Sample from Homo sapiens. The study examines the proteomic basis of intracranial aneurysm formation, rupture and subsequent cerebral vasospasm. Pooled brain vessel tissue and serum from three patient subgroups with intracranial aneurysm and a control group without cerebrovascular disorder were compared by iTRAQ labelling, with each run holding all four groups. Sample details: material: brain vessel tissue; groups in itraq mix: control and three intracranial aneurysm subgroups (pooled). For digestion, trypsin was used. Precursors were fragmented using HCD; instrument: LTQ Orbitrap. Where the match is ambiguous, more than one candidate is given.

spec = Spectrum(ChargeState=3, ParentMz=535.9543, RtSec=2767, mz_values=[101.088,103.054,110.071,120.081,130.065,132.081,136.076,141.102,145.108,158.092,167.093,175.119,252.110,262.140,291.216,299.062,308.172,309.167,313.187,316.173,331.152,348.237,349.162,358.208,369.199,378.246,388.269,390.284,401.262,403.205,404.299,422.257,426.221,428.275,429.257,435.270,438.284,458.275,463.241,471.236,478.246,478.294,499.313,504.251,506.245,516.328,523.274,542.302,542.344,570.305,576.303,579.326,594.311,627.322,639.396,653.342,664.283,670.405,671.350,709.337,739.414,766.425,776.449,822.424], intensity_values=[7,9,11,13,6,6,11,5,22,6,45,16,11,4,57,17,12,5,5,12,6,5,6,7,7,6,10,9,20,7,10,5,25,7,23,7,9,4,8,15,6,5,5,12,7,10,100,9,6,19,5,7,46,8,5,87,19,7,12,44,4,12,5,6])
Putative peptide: [iTRAQ4plex]-YYVTIIDAPGH[Carbamidomethyl]R - probable
Mods: an iTRAQ 4-plex tag on the N-terminus and carbamidomethylation on H11 | Molecular formula: C71[13C]3H112N19[15N]O20 | Calculated monoisotopic mass: 1604.8433 Da | Error: -1.4 ppm | Explained intensity: 53% | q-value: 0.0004
Peak identities: 110.071 imm H | 136.076 imm Y | 145.108 cleaved tag | 158.092 y1-NH3 | 175.119 y1 | 252.110 int GH[Carbamidomethyl] | 262.140 y4^2 | 308.172 b1 | 349.162 int PGH[Carbamidomethyl] | 369.199 y2 | 403.205 y7-NH3^2 | 426.221 y3 | 471.236 b2 | 506.245 y4-NH3 | 523.274 y4 | 570.305 b3 | 594.311 y5 | 653.342 b4-H2O | 671.350 b4 | 709.337 y6 | 766.425 b5-H2O | 822.424 y7